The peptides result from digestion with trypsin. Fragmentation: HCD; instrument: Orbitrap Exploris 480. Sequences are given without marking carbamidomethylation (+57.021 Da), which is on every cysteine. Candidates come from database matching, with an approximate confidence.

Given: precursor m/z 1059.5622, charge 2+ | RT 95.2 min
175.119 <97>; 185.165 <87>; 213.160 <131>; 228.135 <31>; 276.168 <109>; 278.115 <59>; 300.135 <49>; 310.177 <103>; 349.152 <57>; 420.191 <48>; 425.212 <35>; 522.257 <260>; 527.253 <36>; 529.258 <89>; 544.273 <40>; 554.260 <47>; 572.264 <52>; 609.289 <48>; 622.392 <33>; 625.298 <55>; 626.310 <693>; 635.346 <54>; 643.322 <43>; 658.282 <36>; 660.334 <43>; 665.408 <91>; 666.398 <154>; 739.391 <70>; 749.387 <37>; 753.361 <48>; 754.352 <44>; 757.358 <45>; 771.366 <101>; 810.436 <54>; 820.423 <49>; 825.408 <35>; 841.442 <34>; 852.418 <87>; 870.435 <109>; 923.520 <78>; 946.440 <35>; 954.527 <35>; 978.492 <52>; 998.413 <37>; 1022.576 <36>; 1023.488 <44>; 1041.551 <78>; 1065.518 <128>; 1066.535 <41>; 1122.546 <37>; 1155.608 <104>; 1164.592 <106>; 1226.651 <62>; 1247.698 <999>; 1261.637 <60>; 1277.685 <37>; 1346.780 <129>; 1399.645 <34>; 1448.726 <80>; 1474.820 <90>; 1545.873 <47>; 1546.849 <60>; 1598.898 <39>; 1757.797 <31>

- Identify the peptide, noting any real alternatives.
  LVLDTQGNIVSSAANLPDYK
Assignment confidence: 99%

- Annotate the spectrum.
  185.165 -> a2; 213.160 -> b2; 310.177 -> y2; 522.257 -> y4; 635.346 -> y5; 749.387 -> y6; 820.423 -> y7; 841.442 -> b8; 954.527 -> b9; 978.492 -> y9; 1065.518 -> y10; 1164.592 -> y11; 1277.685 -> y12; 1448.726 -> y14
Likely interfering peptide: LGGAGSEAQVPGAVLALPPPCR (2+, m/z 1059.06): 175.119 -> y1; 228.135 -> b3; 529.258 -> y4; 626.310 -> y5; 739.391 -> y6; 771.366 -> b9; 810.436 -> y7; 870.435 -> b10; 923.520 -> y8; 1247.698 -> y12; 1474.820 -> y14